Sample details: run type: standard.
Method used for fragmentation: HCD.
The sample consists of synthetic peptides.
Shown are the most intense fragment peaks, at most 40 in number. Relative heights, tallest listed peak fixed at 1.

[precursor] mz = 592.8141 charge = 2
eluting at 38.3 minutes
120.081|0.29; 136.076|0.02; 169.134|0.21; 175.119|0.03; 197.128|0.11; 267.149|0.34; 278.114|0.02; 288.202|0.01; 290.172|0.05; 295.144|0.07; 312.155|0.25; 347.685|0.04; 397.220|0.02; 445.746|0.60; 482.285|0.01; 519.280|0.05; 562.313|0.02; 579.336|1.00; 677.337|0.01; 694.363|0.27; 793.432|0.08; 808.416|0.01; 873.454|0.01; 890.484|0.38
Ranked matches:
1. FFPVDPGHLR (0.99)
Modifications: none | Molecular formula: C57H81N15O13 | Calculated monoisotopic mass: 1183.6138 Da | Error: -0.2 ppm | Backbone bonds with an ion: 8 of 9 | Measured neutral mass: 1183.614 Da | Stretches of unproven order: G7-H8
Annotated peaks: F immonium (120.081), internal PV-CO (169.134), y1 (175.119), internal PV (197.128), a2 (267.149), y2 (288.202), y5^2 (290.172), b2 (295.144), internal PVD (312.155), y6^2 (347.685), y7^2 (397.220), y8^2 (445.746), y4 (482.285), y9^2 (519.280), y5-NH3 (562.313), y5 (579.336), y6-NH3 (677.337), y6 (694.363), y7 (793.432), y8-NH3 (873.454), y8 (890.484)